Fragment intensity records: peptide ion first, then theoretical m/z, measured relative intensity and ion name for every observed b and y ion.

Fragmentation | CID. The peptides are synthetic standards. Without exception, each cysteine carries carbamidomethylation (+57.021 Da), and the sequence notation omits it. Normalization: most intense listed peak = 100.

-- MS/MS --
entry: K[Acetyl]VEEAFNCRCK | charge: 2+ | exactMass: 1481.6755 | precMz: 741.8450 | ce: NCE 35
270.181 29.0 b2
300.155 2.0 b5^2
307.143 7.0 y2
399.224 28.0 b3
430.711 4.0 b7^2
442.697 2.0 y6^2
463.245 12.0 y3
478.215 8.0 y7^2
510.726 4.0 b8^2
528.266 17.0 b4
542.737 9.0 y8^2
588.777 2.0 b9^2
599.304 15.0 b5
607.258 63.0 y9^2
623.275 30.0 y4
656.792 24.0 y10^2
668.792 4.0 b10^2
737.318 5.0 y5
746.372 2.0 b6
860.415 5.0 b7
884.387 84.0 y6
955.424 96.0 y7
1020.445 3.0 b8
1084.466 66.0 y8
1176.547 17.0 b9
1213.509 100.0 y9
1312.577 6.0 y10
1336.577 6.0 b10

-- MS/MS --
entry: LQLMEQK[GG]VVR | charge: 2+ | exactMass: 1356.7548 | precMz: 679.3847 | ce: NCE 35
242.150 47.0 b2
274.187 17.0 y2
355.234 36.0 b3
372.230 1.0 y5^2
373.256 27.0 y3
436.751 5.0 y6^2
486.274 11.0 b4
493.260 3.0 b7^2
502.271 8.0 y7^2
542.795 2.0 b8^2
558.813 82.0 y8^2
615.394 47.0 y4
622.843 21.0 y9^2
743.376 52.0 b6
872.495 69.0 y6
985.514 15.0 b7
1003.535 75.0 y7
1084.582 17.0 b8
1116.619 100.0 y8
1183.650 43.0 b9

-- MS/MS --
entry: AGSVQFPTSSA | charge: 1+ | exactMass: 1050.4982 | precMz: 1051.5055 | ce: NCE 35
443.225 4.0 b5
462.219 100.0 y5
590.293 82.0 b6
609.288 96.0 y6
687.346 8.0 b7
737.346 41.0 y7
788.394 22.0 b8
836.415 10.0 y8
875.426 75.0 b9
923.447 7.0 y9
962.458 81.0 b10
980.468 3.0 y10